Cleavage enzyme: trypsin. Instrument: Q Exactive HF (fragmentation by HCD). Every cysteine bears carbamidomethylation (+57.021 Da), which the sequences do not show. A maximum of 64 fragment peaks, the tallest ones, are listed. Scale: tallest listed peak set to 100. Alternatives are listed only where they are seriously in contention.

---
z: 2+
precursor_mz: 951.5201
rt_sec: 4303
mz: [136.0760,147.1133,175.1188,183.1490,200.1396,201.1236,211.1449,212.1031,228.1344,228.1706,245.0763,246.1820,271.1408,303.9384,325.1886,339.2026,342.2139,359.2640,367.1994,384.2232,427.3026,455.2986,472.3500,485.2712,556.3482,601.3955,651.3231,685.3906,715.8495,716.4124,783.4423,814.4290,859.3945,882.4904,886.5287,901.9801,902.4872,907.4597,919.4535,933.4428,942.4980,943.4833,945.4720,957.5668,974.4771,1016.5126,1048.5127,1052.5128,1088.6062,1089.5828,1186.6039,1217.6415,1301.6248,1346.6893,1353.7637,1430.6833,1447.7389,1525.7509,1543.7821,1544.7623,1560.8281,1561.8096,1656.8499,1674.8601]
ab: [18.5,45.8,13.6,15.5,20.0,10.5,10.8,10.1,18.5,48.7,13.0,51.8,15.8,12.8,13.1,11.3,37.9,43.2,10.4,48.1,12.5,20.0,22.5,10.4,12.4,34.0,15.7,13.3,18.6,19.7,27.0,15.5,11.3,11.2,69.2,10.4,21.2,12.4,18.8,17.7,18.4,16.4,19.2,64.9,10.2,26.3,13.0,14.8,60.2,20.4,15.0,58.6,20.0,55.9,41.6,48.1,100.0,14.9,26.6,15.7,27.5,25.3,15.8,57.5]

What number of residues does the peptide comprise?
Number of residues: 17.

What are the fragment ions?
1447.7389 y13, 886.5287 y8, 957.5668 y9, 1088.6062 y10, 1217.6415 y11, 1674.8601 y15, 1346.6893 y12, 246.1820 y2, 228.1706 b2, 1430.6833 b13, 147.1133 y1, 359.2640 y3, 342.2139 b3, 601.3955 y5, 1560.8281 y14, 1543.7821 b14, 1016.5126 b9, 472.3500 y4, 902.4872 y16++ M+1, 200.1396 int(NL-CO), 455.2986 b4, 1301.6248 b12, 716.4124 y6, 945.4720 b8, 715.8495 b13++, 228.1344 int(NL), 942.4980 precursor-H2O++, 1656.8499 b15, 651.3231 b12++, 814.4290 b7, 1186.6039 b11, 1525.7509 b14-H2O, 685.3906 b6, 325.1886 b3-NH3, 245.0763 int(DE), 427.3026 a4, 556.3482 b5, 211.1449 b2-NH3, 901.9801 y16++

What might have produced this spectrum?
VKNLTEEMAGLDEIIVK 0.99

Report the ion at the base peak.
m/z 1447.7389 represents y13, namely the last 13 residues (TEEMAGLDEIIVK), charge 1+.

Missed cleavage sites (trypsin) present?
The peptide has 1, after K2.